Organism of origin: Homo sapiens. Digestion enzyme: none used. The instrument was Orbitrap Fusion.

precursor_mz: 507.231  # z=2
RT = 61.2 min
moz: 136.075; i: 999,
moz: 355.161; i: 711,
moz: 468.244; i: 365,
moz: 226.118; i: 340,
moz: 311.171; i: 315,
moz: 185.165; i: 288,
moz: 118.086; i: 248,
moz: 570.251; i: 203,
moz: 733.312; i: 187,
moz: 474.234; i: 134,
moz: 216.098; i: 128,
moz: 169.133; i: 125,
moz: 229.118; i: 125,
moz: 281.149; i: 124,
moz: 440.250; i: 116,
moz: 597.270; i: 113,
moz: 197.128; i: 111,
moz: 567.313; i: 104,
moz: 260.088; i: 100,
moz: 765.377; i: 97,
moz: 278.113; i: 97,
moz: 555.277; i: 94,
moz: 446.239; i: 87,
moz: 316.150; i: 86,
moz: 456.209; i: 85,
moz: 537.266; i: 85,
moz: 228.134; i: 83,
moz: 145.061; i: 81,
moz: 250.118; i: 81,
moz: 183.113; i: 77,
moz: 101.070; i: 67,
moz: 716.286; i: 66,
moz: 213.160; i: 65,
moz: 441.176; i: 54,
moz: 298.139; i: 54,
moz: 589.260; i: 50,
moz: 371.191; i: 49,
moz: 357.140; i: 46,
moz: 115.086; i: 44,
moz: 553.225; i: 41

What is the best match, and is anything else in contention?
SGDPVNYYV, 99%

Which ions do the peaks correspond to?
118.09 y(1), 136.08 Y immonium, 145.06 b(2), 260.09 b(3), 281.15 y(2), 311.17 int. PVN, 357.14 b(4), 441.18 int. NYY, 456.21 b(5), 474.23 int. PVNY, 553.23 b(6)-17, 570.25 b(6), 716.29 b(7)-17, 733.31 b(7)

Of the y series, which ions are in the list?
y1 and y2.

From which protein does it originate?
Small ribosomal subunit protein uS3 (RPS3, P23396), residues 160 to 168.

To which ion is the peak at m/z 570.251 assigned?
At m/z 570.251: b(6), corresponding to the first 6 residues (SGDPVN), charge 1+.

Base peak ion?
m/z 136.075 is assigned as Y immonium, that is, the immonium ion of tyrosine.